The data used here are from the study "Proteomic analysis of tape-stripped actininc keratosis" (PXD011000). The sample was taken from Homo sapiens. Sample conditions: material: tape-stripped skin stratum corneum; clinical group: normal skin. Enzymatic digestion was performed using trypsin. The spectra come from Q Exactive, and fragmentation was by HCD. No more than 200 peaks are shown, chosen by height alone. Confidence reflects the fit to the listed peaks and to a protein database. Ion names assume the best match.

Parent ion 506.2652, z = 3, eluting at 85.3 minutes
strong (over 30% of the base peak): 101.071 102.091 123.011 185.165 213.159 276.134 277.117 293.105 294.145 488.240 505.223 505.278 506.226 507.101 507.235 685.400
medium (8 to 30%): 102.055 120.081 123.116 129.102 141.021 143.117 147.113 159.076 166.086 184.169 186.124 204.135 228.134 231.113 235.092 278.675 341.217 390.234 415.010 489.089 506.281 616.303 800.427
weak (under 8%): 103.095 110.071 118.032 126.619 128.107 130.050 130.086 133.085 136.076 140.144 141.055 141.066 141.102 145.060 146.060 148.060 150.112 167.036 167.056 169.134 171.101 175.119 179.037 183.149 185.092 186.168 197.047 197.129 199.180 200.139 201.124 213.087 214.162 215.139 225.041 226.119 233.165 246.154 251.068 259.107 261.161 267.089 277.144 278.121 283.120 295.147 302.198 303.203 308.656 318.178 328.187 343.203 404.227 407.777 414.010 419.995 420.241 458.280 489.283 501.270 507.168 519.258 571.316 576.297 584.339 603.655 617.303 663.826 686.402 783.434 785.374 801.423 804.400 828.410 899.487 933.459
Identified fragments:
- y1 +K, 147.113
- y2 +G, 204.135
- y3 +V, 303.203
- y4 +S, 390.234
- y5 +E[Carbamidomethyl], 576.297
- y7 +DL, 804.400
- y8 +E, 933.459
- b6, 584.339
- b8 +ED, 828.410
- y1-18, 129.102
- y1-17, 130.086
- y2-18, 186.124
- b3-18^2, 141.102
- a2, 143.117
- imm E, 102.055
ID: LGKDAVEDLE[Carbamidomethyl]SVGK [tentative, 40%]